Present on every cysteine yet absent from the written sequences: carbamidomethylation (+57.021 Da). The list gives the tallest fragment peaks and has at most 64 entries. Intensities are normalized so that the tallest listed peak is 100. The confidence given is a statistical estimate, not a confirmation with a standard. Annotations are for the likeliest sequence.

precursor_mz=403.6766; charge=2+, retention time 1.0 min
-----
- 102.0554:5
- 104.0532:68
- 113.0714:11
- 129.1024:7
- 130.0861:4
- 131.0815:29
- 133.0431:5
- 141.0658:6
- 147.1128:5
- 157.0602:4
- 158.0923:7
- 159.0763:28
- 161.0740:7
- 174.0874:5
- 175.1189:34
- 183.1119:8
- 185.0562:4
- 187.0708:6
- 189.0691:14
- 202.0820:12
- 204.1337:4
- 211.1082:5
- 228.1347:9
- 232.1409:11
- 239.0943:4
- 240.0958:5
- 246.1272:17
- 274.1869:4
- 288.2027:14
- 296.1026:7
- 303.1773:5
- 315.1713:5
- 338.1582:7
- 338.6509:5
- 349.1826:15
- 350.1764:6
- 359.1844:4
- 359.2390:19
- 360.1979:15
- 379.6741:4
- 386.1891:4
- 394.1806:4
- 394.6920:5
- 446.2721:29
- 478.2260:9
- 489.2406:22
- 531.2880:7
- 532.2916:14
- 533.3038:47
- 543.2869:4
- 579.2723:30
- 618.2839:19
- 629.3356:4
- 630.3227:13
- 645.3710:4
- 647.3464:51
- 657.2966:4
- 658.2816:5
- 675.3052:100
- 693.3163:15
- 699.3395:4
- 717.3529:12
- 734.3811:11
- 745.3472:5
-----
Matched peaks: {"175.1189": "y1", "232.1409": "y2", "360.1979": "y3", "489.2406": "y4", "618.2839": "y5", "675.3052": "y6", "338.1582": "y6++", "189.0691": "b2", "158.0923": "y1-NH3", "657.2966": "y6-H2O", "658.2816": "y6-NH3", "161.0740": "a2", "102.0554": "Imm-E", "104.0532": "Imm-M"}
Call: MGEEQGR
Estimated probability: 0.99
Modified residues: none; Formula: C30H51N11O13S; Precursor error: -0.3 ppm; Intensity explained: 37%; Bonds covered: 6 of 6; Precursor neutral mass: 805.339 Da

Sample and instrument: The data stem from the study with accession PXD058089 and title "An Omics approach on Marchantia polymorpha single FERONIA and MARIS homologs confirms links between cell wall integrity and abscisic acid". Material from Marchantia polymorpha was analysed. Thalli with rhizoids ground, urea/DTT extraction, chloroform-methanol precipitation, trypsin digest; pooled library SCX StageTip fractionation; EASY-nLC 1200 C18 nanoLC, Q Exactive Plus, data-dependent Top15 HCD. Protease for the digest: trypsin. Tandem mass spectra were obtained on Q Exactive Plus by means of HCD fragmentation.